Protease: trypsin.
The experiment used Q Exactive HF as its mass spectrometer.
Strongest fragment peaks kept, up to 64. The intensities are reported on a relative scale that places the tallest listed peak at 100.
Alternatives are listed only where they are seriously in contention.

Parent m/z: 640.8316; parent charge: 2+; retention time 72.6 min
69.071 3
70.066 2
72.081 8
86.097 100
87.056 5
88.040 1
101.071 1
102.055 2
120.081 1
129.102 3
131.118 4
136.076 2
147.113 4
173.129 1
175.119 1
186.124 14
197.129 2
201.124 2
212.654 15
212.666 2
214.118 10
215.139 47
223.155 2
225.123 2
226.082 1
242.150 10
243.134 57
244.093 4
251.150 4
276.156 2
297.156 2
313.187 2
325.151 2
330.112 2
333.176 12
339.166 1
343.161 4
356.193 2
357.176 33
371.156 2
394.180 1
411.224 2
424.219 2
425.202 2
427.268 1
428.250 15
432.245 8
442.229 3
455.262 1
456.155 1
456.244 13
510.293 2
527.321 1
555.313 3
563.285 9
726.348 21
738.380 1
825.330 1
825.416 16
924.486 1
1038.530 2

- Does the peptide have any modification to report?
  Yes, this peptide has oxidation on M6.

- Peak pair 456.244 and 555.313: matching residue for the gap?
  The gap comes to 99.069. The residue that fits is valine (V), residue mass 99.068.

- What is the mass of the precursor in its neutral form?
  1279.649 Da, the result of (m/z minus 1.00728) times 2.

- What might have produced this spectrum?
  ENVLVM[+15.9949]DFLGK 98%

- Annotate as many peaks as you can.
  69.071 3 unknown
70.066 2 unknown
72.081 8 imm. V
86.097 100 imm. L/I
87.056 5 imm. N
88.040 1 imm. D
101.071 1 unknown
102.055 2 a1
120.081 1 imm. F
129.102 3 y1-H2O
131.118 4 unknown
136.076 2 unknown
147.113 4 y1
173.129 1 unknown
175.119 1 unknown
186.124 14 y2-H2O
197.129 2 unknown
201.124 2 unknown
212.654 15 unknown
212.666 2 unknown
214.118 10 unknown
215.139 47 unknown
223.155 2 unknown
225.123 2 unknown
226.082 1 b2-H2O
242.150 10 unknown
243.134 57 unknown
244.093 4 b2
251.150 4 unknown
276.156 2 unknown
297.156 2 unknown
313.187 2 unknown
325.151 2 b3-H2O
330.112 2 unknown
333.176 12 unknown
339.166 1 unknown
343.161 4 b3
356.193 2 unknown
357.176 33 unknown
371.156 2 unknown
394.180 1 unknown
411.224 2 unknown
424.219 2 unknown
425.202 2 unknown
427.268 1 unknown
428.250 15 a4
432.245 8 unknown
442.229 3 unknown
455.262 1 unknown
456.155 1 unknown
456.244 13 b4
510.293 2 unknown
527.321 1 a5
555.313 3 b5
563.285 9 unknown
726.348 21 y6
738.380 1 unknown
825.330 1 unknown
825.416 16 y7
924.486 1 unknown
1038.530 2 unknown
Likely also present: IQNVVYMVGEK, charge 2, m/z 640.34; its peaks: b2 242.150, y2 276.156, y3 333.176, b3 356.193, y4 432.245, b4 455.262, y5 563.285, y8 924.486, y9 1038.530